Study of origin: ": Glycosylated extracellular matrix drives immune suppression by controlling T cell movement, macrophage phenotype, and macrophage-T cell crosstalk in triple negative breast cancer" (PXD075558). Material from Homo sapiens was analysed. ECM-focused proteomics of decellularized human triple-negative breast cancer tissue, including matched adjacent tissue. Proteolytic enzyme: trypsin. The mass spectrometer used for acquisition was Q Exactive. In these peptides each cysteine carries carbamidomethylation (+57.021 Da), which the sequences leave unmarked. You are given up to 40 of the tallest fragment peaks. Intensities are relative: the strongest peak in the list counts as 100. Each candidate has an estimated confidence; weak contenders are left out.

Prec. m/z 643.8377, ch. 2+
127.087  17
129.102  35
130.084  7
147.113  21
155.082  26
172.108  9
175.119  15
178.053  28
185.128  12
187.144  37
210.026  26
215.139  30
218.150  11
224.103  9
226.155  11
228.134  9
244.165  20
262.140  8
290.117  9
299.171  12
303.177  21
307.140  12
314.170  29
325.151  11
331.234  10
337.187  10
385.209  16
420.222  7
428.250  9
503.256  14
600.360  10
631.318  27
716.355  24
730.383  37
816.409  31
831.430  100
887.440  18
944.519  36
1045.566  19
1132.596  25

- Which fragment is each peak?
  175.119: y1 +R; 303.177: y2 +Q; 503.256: y4 +AE; 631.318: y5 +Q; 730.383: y6 +V; 831.430: y7 +T; 944.519: y8 +L; 1045.566: y9 +T; 1132.596: y10 +S; 155.082: b2 +GP; 224.103: b3-H2O; 325.151: b4-H2O; 127.087: a2; 187.144: int TL-CO; 215.139: int TL; 228.134: int VQ; 299.171: int VQA

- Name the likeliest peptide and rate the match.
  GPSTLTVQAEQR 99%

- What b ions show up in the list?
  b2.

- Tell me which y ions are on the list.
  y1, y2, y4, y5, y6, y7, y8, y9 and y10.

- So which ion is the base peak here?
  Ion: y7. m/z: 831.430. Corresponds to the last 7 residues (TVQAEQR), charge 1+.